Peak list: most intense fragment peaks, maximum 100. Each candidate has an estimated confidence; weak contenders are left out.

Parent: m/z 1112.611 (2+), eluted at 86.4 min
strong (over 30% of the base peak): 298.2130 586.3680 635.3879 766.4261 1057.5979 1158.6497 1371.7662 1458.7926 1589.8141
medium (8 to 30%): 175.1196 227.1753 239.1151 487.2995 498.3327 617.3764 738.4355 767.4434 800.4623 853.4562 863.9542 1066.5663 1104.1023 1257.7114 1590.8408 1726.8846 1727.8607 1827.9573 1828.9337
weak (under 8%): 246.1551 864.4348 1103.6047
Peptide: LIAVTHMSNVTGTVVDVGAIAR, 0.99
PTMs: none
Chemical formula: C96H166N28O30S
Monoisotopic mass: 2223.2045 Da
Explained intensity: 92%
Backbone bonds with an ion: 15 of 21
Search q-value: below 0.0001
Protein match: Cysteine desulfurase (Pden_3970, A1B942)
Peak identities: 175.1196 [y1]; 227.1753 [b2]; 239.1151 [int(TH)]; 246.1551 [y2]; 298.2130 [b3]; 487.2995 [y5]; 498.3327 [b5]; 586.3680 [y6]; 617.3764 [b6-H2O]; 635.3879 [b6]; 738.4355 [a7]; 766.4261 [b7]; 800.4623 [y8]; 853.4562 [b8]; 863.9542 [y17++]; 1057.5979 [y11]; 1066.5663 [b10]; 1103.6047 [precursor-H2O++]; 1104.1023 [precursor-NH3++]; 1158.6497 [y12]; 1257.7114 [y13]; 1371.7662 [y14]; 1458.7926 [y15]; 1589.8141 [y16]; 1726.8846 [y17]; 1827.9573 [y18]

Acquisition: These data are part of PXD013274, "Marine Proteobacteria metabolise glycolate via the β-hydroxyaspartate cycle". The sample was prepared from Paracoccus denitrificans PD1222. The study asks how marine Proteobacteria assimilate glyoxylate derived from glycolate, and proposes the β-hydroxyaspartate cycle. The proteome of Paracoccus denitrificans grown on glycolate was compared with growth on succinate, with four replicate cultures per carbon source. Sample conditions: strain: PD1222; material: cells; time: mid-exponential phase; extract: SDS lysate, tryptic peptides (SP3). The proteins were cleaved with trypsin. Instrument used: Q Exactive.